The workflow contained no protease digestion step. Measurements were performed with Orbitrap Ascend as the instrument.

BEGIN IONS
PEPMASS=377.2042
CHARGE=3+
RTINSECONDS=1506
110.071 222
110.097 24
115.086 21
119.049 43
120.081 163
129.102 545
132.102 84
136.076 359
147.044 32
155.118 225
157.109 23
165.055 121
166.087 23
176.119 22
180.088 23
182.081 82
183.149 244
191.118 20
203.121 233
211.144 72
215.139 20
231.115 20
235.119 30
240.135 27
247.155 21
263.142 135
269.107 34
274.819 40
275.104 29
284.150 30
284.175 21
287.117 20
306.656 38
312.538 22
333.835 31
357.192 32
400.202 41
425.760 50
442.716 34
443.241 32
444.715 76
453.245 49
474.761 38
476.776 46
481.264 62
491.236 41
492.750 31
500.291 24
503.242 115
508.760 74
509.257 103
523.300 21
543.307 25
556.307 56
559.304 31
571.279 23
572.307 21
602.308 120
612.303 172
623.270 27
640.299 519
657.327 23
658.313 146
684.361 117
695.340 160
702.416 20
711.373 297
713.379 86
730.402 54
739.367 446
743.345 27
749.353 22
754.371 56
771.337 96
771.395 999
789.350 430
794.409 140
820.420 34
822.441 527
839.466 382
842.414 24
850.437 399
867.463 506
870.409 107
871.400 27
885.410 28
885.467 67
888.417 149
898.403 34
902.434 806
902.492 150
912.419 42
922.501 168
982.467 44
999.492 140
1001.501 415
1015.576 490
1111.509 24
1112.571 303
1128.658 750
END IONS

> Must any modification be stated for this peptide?
No modification to report.

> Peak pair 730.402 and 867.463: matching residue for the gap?
The residue matching the gap of 137.061 is histidine (H), residue mass 137.059.

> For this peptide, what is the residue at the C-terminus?
Leucine or isoleucine, L/I.

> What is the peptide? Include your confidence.
KVMSQRHMI 0.99

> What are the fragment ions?
H immonium 110.07, y1 132.10, b2-NH3 211.14, y2 263.14, b6-NH3^2+ 357.19, y3 400.20, y7-H2O^2+ 442.72, internal MSQR 503.24, internal SQRH 509.26, y4 556.31, y5 684.36, b6-NH3 713.38, b6 730.40, y6-NH3 754.37, y6 771.40, a7 839.47, b7-NH3 850.44, b7 867.46, y7-NH3 885.41, y7 902.43, y8 1001.50

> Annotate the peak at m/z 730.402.
The peak at m/z 730.402 is the ion b6, which here means the first 6 residues (KVMSQR), charge 1+.